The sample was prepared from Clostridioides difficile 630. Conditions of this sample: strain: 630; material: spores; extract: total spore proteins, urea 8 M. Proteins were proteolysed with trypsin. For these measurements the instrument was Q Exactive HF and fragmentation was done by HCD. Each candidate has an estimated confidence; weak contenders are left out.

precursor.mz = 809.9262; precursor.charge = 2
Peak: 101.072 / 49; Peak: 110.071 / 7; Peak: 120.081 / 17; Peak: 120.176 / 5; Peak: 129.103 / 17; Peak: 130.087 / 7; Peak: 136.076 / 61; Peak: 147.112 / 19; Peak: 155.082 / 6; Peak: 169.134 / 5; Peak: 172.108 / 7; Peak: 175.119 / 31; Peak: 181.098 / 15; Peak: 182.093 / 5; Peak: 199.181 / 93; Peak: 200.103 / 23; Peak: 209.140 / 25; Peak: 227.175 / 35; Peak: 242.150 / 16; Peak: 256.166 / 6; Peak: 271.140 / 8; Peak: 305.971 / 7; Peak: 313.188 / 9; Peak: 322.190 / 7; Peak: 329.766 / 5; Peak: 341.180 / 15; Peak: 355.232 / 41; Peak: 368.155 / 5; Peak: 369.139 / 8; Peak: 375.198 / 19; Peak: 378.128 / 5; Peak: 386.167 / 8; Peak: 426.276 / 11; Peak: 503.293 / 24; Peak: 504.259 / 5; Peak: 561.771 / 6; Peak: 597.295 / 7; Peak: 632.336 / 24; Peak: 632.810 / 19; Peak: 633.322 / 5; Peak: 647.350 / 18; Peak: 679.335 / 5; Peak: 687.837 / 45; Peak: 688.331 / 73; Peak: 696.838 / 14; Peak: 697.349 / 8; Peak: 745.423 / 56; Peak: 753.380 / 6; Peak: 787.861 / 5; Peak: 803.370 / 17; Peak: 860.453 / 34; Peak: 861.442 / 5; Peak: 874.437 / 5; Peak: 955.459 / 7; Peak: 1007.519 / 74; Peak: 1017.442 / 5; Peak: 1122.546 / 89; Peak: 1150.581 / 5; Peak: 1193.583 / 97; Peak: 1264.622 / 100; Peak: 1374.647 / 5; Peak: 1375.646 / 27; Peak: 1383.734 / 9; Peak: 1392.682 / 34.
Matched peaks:
y1: 175.119
y3: 375.198
y4: 503.293
y5: 632.336
y6: 745.423
y7: 860.453
y8: 1007.519
y8++: 504.259
y9: 1122.546
y9++: 561.771
y10: 1193.583
y10++: 597.295
y11: 1264.622
y11++: 632.810
y12: 1392.682
y12++: 696.838
y13++: 753.380
b2: 227.175
b3: 355.232
b4: 426.276
b8: 874.437
y12-H2O: 1374.647
y12-NH3: 1375.646
y12-H2O++: 687.837
y12-NH3++: 688.331
a2: 199.181
internal QA-CO: 172.108
internal QA: 200.103
internal IQ: 242.150
internal QAA: 271.140
internal IQA: 313.188
internal DFD: 378.128
internal QAAD: 386.167
immonium Q: 101.072
immonium F: 120.081
First choice: LIQAADFDIEKAER (confidence 99%)
Formula: C71H115N19O24 | Monoisotopic mass: 1617.8362 Da | Precursor mass error: +1.0 ppm | Cleavages seen: 12 of 13 | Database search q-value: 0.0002 | Residues the ladder does not order: A12-E13